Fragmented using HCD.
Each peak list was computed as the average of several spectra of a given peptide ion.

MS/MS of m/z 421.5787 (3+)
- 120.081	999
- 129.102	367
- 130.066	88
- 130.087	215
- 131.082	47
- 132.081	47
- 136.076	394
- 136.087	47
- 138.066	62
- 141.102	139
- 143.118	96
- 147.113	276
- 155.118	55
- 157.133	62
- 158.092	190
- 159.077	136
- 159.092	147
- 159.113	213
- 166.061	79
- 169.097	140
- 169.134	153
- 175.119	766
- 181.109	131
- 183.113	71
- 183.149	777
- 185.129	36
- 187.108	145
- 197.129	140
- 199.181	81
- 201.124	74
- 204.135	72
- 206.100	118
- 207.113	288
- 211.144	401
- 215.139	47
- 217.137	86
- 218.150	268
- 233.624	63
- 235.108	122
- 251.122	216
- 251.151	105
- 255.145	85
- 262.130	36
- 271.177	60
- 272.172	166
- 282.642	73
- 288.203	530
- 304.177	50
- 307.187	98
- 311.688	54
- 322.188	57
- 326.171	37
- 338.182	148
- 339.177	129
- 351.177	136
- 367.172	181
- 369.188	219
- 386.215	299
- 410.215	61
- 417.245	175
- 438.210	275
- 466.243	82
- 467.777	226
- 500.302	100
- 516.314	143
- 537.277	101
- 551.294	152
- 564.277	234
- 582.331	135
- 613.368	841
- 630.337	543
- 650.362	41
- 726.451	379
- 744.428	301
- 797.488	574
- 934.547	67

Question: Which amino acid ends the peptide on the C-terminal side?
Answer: That is arginine (R).

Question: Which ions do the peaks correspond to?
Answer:
m/z 613.368: y(5)
m/z 175.119: y(1)
m/z 797.488: y(7)
m/z 288.203: y(2)
m/z 726.451: y(6)
m/z 467.777: y(8)²⁺
m/z 159.113: a(2)
m/z 158.092: y(1)-NH3
m/z 367.172: internal-SAAH
m/z 417.245: y(3)
m/z 187.108: b(2)
m/z 516.314: y(4)
m/z 169.097: b(2)-H2O
m/z 351.177: internal-AAHA
m/z 582.331: y(11)²⁺
m/z 537.277: b(6)
m/z 307.187: y(5)²⁺
m/z 466.243: b(5)
m/z 934.547: y(8)
m/z 233.624: b(5)²⁺
m/z 271.177: y(2)-NH3
m/z 322.188: internal-HAL
m/z 650.362: b(7)
m/z 326.171: internal-PVE

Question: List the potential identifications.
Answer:
1) VSAAHALPVEIR (secure, 99%)

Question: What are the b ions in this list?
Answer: b2, b5, b6 and b7.